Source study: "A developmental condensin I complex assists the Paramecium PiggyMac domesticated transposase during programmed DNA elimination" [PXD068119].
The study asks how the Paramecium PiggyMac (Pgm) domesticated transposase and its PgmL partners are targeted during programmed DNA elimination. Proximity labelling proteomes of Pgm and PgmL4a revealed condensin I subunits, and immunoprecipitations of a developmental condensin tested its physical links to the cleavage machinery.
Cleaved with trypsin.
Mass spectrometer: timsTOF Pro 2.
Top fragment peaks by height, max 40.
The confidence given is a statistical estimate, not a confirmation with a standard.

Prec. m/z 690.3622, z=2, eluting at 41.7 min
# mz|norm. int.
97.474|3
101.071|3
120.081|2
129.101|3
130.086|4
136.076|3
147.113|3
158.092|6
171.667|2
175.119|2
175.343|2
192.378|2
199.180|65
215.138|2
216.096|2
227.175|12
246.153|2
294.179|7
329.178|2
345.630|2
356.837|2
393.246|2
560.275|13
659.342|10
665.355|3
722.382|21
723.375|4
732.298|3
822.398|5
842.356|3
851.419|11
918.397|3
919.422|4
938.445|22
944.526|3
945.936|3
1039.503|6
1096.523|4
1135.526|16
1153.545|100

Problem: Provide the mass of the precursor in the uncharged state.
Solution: Applying (m/z − 1.00728) × 2 yields 1378.710 Da.

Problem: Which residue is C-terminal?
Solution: Lysine [K].

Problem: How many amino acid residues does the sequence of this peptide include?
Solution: 14 amino acid residues.

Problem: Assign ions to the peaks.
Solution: imm. F = 120.081, y1-H2O = 129.101, y1-NH3 = 130.086, y1 = 147.113, a2 = 199.180, int. TN = 216.096, b2 = 227.175, y2 = 294.179, int. IGGT = 329.178, y3 = 393.246, y6 = 665.355, y7 = 722.382, y8 = 851.419, y9 = 938.445, y10 = 1039.503, y11 = 1096.523, y12-H2O = 1135.526, y12 = 1153.545

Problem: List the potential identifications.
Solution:
  LIGGTSEGGTNVFK, confident, 99%

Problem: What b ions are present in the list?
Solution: b2.